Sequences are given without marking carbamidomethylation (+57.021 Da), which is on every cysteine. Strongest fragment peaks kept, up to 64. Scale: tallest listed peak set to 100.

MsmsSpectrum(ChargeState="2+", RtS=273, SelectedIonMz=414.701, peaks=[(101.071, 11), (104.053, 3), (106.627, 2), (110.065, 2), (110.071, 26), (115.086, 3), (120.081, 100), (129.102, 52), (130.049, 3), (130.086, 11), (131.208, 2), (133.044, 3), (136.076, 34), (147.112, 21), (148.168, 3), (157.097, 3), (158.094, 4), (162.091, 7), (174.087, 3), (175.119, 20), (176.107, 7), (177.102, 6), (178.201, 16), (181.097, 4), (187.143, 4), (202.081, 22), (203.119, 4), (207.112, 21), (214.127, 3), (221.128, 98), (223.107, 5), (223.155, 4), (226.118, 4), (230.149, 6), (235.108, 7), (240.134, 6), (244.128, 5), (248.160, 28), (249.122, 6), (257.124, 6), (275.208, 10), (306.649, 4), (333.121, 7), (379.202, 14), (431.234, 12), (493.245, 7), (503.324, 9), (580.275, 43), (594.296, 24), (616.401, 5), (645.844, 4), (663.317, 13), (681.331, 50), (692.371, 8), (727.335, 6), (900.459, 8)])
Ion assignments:
147.112  y1 +K
248.160  y2 +T
379.202  y3 +M
493.245  y4 +N
580.275  y5 +S
727.335  y6 +F
249.122  b2 +TF
129.102  y1-18
130.086  y1-17
230.149  y2-18
221.128  a2
174.087  internal-SN-28
202.081  internal-SN
207.112  internal-FS-28
235.108  internal-FS
333.121  internal-SNM
104.053  immonium M
120.081  immonium F
Sequence: TFSNMTK (confidence 99%)
Calculated mass: 827.3847 Da; Matched intensity: 57%; Bonds covered: 6 of 6; Observed mass: 827.387 Da; Residues whose order the peaks leave open: none

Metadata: Digestion protease: trypsin. Run on Orbitrap Fusion Lumos.